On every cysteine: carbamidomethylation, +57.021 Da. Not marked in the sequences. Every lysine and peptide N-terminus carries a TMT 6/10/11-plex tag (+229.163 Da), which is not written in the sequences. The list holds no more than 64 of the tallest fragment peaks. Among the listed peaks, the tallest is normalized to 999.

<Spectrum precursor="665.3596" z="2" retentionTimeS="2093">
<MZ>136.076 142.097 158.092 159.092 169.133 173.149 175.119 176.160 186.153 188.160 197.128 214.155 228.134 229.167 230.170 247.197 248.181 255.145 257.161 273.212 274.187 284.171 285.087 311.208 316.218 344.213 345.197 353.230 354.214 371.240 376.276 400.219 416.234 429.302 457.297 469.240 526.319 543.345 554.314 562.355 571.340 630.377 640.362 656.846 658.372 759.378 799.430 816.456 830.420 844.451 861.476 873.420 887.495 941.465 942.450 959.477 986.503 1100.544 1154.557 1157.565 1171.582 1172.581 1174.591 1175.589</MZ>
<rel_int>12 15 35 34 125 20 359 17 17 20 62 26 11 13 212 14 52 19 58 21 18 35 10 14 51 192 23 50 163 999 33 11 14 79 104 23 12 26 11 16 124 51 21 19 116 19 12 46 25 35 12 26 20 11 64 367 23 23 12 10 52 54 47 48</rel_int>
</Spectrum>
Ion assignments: [(175.119, "y1 +R"), (274.187, "y2 +V"), (371.240, "y3 +P"), (759.378, "y6 +SWD"), (873.420, "y7 +N"), (986.503, "y8 +L"), (344.213, "b1 +N"), (457.297, "b2 +L"), (571.340, "b3 +N"), (658.372, "b4 +S"), (844.451, "b5 +W"), (959.477, "b6 +D"), (158.092, "y1-NH3"), (257.161, "y2-NH3"), (353.230, "y3-H2O"), (354.214, "y3-NH3"), (469.240, "y4-NH3"), (554.314, "b3-NH3"), (640.362, "b4-H2O"), (941.465, "b6-H2O"), (942.450, "b6-NH3"), (316.218, "a1"), (429.302, "a2"), (543.345, "a3"), (630.377, "a4"), (816.456, "a5"), (656.846, "parent-NH3++"), (169.133, "int(PV-CO)"), (197.128, "int(PV)"), (228.134, "int(LN)"), (159.092, "immonium W"), (230.170, "tag ion")]
Candidate peptides:
  NLNSWDPVR [secure, 99%]
Modified residues: only the fixed ones; Molecular formula: C56[13C]4H93N16[15N]O17; Calculated mass: 1328.7040 Da; Mass error: +0.5 ppm; Intensity explained: 83%; Cleavages seen: 8 of 8; Taxon: Rattus norvegicus; Measured neutral mass: 1328.705 Da

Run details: The sample material stems from Rattus norvegicus. Experimental condition: material: whole brain. Proteins were proteolysed with trypsin. Run on Orbitrap Fusion, fragmented with HCD.